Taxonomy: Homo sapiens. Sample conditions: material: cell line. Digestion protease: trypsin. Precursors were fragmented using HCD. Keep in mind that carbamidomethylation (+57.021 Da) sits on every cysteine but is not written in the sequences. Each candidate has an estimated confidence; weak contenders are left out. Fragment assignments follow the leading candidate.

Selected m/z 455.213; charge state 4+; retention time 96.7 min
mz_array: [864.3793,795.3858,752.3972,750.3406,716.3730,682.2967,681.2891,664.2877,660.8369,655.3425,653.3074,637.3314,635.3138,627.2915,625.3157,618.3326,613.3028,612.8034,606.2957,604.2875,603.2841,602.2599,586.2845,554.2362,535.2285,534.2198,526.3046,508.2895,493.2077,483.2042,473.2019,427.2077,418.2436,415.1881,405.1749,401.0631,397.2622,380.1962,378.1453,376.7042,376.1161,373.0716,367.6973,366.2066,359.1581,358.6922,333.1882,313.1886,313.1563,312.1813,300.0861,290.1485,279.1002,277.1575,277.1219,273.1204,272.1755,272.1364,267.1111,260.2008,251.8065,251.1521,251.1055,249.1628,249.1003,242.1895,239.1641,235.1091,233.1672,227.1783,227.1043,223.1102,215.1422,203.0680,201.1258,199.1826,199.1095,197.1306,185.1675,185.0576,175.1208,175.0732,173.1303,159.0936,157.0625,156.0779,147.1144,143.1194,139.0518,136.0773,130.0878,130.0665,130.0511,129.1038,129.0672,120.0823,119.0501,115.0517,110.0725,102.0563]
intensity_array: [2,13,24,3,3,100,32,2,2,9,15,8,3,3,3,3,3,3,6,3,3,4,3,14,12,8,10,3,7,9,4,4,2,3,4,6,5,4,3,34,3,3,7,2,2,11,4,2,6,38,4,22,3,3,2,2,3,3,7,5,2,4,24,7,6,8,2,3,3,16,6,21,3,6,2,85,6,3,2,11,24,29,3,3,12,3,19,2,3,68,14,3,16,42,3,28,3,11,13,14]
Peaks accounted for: 102.0563 -> immonium E, 110.0725 -> immonium H, 129.1038 -> y1-H2O, 130.0878 -> y1-NH3, 136.0773 -> immonium Y, 147.1144 -> y1, 175.0732 -> a2, 185.0576 -> b2-H2O, 203.0680 -> b2, 242.1895 -> y2-H2O, 260.2008 -> y2, 300.0861 -> b3-H2O, 359.1581 -> internal KN[Deamidated]D, 367.6973 -> y6-H2O 2+, 376.7042 -> y6 2+, 380.1962 -> internal EHL, 397.2622 -> y3, 473.2019 -> internal KN[Deamidated]DN, 493.2077 -> internal PEEH, 508.2895 -> y4-H2O, 526.3046 -> y4, 604.2875 -> y10-NH3 2+, 606.2957 -> internal PEEHL, 612.8034 -> y10 2+, 613.3028 -> y10 2+ iso1, 637.3314 -> y5-H2O, 655.3425 -> y5, 660.8369 -> y11-NH3 2+, 752.3972 -> y6
Putative peptide: DSDYLKN[Deamidated]DNPEEHLK, 55%; DSDYLKNDN[Deamidated]PEEHLK, 45%
The fragments leave the site open.
From protein: Transport and Golgi organization protein 1 homolog (MIA3, Q5JRA6) | Position in protein: 849-863 | Taxon: Homo sapiens